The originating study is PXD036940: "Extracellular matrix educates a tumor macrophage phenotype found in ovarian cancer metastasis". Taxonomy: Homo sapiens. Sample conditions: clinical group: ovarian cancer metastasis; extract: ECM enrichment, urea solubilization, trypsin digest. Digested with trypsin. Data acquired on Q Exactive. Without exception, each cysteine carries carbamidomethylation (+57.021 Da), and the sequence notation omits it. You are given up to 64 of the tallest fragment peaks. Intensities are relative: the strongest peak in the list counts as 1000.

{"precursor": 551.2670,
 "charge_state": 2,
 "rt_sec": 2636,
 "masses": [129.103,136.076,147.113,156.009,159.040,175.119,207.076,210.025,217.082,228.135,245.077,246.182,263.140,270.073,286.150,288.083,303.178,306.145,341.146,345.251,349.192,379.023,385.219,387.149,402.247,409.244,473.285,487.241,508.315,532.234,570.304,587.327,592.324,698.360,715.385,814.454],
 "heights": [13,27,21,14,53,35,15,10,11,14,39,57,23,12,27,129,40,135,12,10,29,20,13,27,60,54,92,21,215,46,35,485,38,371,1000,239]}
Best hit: [Carbamyl]-DEVQNAVQR
Estimated confidence: good, 90%
Monoisotopic mass: 1100.5210 Da
Protein's organism: Homo sapiens
Fragment annotation: y6 (715.385); y5 (587.327); y6-NH3 (698.360); y7 (814.454); b2 (288.083); y4 (473.285); y3 (402.247); b1 (159.040); y2 (303.178); y5-NH3 (570.304); y1 (175.119); b3 (387.149); y2-NH3 (286.150); int. VQ (228.135); y3-NH3 (385.219); b2-H2O (270.073)